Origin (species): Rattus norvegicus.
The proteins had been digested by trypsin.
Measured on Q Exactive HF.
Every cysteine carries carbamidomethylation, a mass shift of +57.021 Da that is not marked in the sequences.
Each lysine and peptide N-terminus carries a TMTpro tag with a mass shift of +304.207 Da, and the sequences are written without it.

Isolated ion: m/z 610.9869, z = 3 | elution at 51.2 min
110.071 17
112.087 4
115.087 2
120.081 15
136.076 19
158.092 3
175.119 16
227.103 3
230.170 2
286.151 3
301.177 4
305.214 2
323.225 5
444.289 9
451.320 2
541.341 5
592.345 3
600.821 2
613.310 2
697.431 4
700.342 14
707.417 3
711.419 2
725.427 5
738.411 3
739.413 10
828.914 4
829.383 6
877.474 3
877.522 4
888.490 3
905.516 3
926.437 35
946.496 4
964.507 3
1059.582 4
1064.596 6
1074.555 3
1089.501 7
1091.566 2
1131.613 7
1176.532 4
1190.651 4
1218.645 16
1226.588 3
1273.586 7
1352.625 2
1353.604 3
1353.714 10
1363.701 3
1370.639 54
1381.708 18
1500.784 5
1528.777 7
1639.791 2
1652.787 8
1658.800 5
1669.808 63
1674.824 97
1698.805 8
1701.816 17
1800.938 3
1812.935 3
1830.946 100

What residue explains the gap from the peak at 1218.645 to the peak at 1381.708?
Measured gap 163.063 versus residue mass 163.063: a match to tyrosine (Y).

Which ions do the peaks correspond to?
175.119 is y1 +R, 613.310 is y4 +YFQ, 700.342 is y5 +S, 829.383 is y6 +E, 926.437 is y7 +P, 1089.501 is y8 +Y, 1176.532 is y9 +S, 1273.586 is y10 +P, 1370.639 is y11 +P, 905.516 is b5, 1131.613 is b7 +PE, 1218.645 is b8 +S, 1381.708 is b9 +Y, 1528.777 is b10 +F, 828.914 is b11++ +Q, 158.092 is y1-NH3, 286.151 is y2-NH3, 1352.625 is y11-H2O, 1353.604 is y11-NH3, 541.341 is b2-NH3, 725.427 is b4-NH3, 888.490 is b5-NH3, 600.821 is b8-H2O++, 1363.701 is b9-H2O, 877.522 is a5, 1190.651 is a8, 1353.714 is a9, 1500.784 is a10, 1830.946 is p, 112.087 is Imm-R-NH3, 120.081 is Imm-F, 136.076 is Imm-Y, 305.214 is whole tag

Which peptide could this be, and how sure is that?
RPPSYPESYFQR 99%

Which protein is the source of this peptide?
WASH complex subunit 5 (Washc5, A0A8I6AFP0), residues 203 to 214.